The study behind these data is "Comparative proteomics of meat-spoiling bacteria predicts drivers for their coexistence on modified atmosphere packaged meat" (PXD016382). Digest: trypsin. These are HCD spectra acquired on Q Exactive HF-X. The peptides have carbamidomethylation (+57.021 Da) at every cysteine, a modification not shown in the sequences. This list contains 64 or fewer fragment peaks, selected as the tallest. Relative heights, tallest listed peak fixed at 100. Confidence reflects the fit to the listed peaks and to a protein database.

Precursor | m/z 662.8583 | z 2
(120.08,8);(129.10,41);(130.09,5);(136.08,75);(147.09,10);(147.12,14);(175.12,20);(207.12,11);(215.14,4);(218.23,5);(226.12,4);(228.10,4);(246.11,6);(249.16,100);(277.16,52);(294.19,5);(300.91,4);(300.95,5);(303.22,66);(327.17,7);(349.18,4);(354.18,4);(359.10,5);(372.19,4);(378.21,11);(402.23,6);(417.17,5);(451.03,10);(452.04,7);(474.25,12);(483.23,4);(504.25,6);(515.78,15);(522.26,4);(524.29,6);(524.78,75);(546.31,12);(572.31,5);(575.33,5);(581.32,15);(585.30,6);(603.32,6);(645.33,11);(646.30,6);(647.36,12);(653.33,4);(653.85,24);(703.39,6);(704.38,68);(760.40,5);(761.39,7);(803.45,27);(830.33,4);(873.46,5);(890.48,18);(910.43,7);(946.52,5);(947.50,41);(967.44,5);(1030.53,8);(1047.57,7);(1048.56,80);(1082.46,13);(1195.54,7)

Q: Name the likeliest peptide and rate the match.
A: YLTGSVGTGAN(deam)KR
Posterior probability: 0.99

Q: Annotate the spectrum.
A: Imm-Y = 136.08, y1 = 175.12, internal LT = 215.14, internal TGS-H2O = 228.10, internal TGS = 246.11, a2 = 249.16, b2 = 277.16, y2 = 303.22, internal GAN(deam)K = 372.19, b3 = 378.21, y8(2+) = 402.23, y10(2+) = 474.25, b5-H2O = 504.25, y11-H2O(2+) = 515.78, b5 = 522.26, y11(2+) = 524.78, y5 = 546.31, y12-H2O(2+) = 572.31, y12(2+) = 581.32, b6-H2O = 603.32, precursor-H2O(2+) = 653.85, y7 = 704.38, b8-H2O = 761.39, y8 = 803.45, y9 = 890.48, y10 = 947.50, y11 = 1048.56

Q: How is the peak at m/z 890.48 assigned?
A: The peak at m/z 890.48 belongs to y9, i.e. the last 9 residues (SVGTGANKR), charge 1+.